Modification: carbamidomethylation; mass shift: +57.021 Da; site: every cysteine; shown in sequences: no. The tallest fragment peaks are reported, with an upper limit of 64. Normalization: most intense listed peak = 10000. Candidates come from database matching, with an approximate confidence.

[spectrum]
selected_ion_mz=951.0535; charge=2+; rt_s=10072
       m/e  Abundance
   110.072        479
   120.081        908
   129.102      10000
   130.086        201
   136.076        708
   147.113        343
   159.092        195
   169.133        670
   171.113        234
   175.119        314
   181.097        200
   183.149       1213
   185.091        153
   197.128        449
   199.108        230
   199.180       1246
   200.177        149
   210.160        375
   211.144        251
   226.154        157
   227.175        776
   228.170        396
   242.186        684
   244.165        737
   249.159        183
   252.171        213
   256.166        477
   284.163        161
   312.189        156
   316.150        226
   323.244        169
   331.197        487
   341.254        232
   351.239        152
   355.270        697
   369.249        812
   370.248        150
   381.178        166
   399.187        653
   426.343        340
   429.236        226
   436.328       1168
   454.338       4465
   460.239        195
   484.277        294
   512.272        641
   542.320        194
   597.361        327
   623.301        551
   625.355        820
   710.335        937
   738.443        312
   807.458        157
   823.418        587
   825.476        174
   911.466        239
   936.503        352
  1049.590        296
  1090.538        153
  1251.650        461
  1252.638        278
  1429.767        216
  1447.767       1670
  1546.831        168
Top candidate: LLKVPVSDLLLSYESPK (very strong)
Modifications: none | Molecular formula: C89H149N19O26 | Theoretical neutral mass: 1900.0921 Da | Protein: Tubulin-specific chaperone E (TBCE, Q15813) | Protein positions: 481-497 | Protein's organism: Homo sapiens | Measured neutral mass: 1900.092 Da | Order taken from the database: P5-V6, S7-D8
Ion assignments: 129.102 (y1-H2O); 130.086 (y1-NH3); 136.076 (imm Y); 147.113 (y1); 199.180 (a2); 226.154 (y2-H2O); 227.175 (b2); 244.165 (y2); 316.150 (internal SDL); 331.197 (y3); 341.254 (internal LKV); 355.270 (b3); 399.187 (internal PVSD); 426.343 (a4); 429.236 (internal SDLL); 436.328 (b4-H2O); 454.338 (b4); 460.239 (y4); 512.272 (internal PVSDL); 623.301 (y5); 625.355 (internal PVSDLL); 710.335 (y6); 823.418 (y7); 936.503 (y8); 1049.590 (y9); 1251.650 (y11); 1429.767 (y13-H2O); 1447.767 (y13); 1546.831 (y14)

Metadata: Sample origin: Homo sapiens. Sample conditions: strain: ZR-75-1; material: cultured breast cancer cells; health: breast carcinoma cell line; method: label-free LC-MS/MS, Q Exactive. Digest: trypsin. Dissociation method: HCD.